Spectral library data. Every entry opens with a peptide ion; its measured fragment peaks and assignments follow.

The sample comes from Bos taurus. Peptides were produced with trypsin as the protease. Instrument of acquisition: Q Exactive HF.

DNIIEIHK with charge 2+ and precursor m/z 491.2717
70.066 159
72.081 447
74.061 30
84.044 48 imm E-H2O
84.081 138 imm K-NH3
86.097 999 imm L/I
86.103 38
88.040 125 a1
101.071 38
102.055 49 imm E
110.072 179 imm H
120.081 149
129.102 129 y1-H2O
130.086 53 y1-NH3
133.062 31
136.076 53
143.118 34
147.113 129 y1
169.097 53
175.120 47
183.113 46
185.055 53
187.107 44
187.145 51
197.129 34
199.180 51 int II-CO
200.139 48 int NI-CO
201.124 45
202.082 44 a2
212.065 51 b2-H2O
212.961 67
213.052 67 b2-NH3
215.102 70
227.174 30 int II
228.134 59 int NI
229.155 213
230.077 498 b2
234.145 52
235.145 37
240.134 34
244.093 44
251.150 39 int IH
261.090 70
262.119 37
266.161 43 y2-H2O
284.172 107 y2
298.141 72
310.142 33
315.164 33 a3
343.161 75 b3
357.178 36
380.193 73 int EIH
397.256 67 y3
407.196 263
411.229 34
482.756 41 precursor-NH3++
500.775 60
513.276 32
526.300 150 y4
620.302 31
639.380 240 y5
679.359 37
752.461 44 y6
767.370 41
Estimated probability: 0.99